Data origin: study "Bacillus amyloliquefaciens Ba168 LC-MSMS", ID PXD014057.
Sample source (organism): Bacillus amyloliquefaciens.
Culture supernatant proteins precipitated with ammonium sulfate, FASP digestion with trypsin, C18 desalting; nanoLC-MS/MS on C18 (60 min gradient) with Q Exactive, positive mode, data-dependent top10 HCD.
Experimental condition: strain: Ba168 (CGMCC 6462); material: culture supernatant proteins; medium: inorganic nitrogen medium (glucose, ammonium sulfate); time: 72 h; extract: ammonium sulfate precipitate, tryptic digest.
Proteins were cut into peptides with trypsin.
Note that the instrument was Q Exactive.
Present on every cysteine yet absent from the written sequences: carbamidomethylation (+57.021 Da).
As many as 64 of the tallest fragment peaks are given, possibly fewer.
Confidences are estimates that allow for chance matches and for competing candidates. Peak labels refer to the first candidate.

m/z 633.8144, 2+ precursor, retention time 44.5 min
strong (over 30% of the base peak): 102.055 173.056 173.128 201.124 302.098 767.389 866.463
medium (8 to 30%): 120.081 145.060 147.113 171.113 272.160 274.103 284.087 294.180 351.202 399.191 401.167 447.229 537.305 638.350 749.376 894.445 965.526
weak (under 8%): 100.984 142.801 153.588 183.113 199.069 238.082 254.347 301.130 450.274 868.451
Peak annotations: 147.113: y1 | 294.180: y2 | 351.202: y3 | 450.274: y4 | 537.305: y5 | 638.350: y6 | 767.389: y7 | 866.463: y8 | 965.526: y9 | 173.056: b2 | 302.098: b3 | 401.167: b4 | 749.376: y7-H2O | 284.087: b3-H2O | 145.060: a2 | 274.103: a3 | 102.055: imm. E | 120.081: imm. F
Leading candidate: DGEVVETSVGFK, very high, 99%
Calculated monoisotopic mass: 1265.6139 Da
Precursor error: +0.2 ppm
Matched intensity: 64%
Backbone bonds with an ion: 10 of 11
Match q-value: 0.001
Protein: Thioredoxin (trxA, A0A0D7XV65)